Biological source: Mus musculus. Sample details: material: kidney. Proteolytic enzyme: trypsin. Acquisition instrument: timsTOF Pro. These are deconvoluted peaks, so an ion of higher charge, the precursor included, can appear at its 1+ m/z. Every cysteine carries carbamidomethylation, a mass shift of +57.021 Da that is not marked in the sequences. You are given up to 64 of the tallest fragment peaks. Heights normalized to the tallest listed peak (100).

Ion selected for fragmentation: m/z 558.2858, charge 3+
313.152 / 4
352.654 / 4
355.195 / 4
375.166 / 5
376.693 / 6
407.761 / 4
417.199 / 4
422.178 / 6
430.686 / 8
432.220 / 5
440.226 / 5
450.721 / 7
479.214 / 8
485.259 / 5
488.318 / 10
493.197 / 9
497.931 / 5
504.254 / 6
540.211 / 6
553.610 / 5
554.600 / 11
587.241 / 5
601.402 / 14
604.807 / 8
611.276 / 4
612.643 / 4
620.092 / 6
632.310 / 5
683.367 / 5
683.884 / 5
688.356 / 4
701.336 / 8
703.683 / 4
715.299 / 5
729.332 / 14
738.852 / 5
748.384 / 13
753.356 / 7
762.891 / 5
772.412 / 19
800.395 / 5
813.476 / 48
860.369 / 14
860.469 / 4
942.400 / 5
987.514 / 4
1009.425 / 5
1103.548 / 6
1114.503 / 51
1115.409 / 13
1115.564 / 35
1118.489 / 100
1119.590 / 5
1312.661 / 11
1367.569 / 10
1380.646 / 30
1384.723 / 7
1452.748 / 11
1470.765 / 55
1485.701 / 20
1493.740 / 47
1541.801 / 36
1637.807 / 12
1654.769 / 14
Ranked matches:
1. MASGHTFQPDLVK[hydroxyisobutyryl]R (0.35)
Neutral mass: 1671.836 Da
Labelled peaks:
| m/z | ion |
|---|---|
| 422.178 | b(8)-NH3++ |
| 430.686 | b(8)++ |
| 479.214 | b(9)++ |
| 488.318 | y(3) |
| 601.402 | y(4) |
| 683.367 | y(11)-H2O++ |
| 762.891 | y(13)-NH3++ |
| 813.476 | y(6) |
| 860.369 | b(8) |
| 1452.748 | y(12)-H2O |
| 1470.765 | y(12) |
| 1541.801 | y(13) |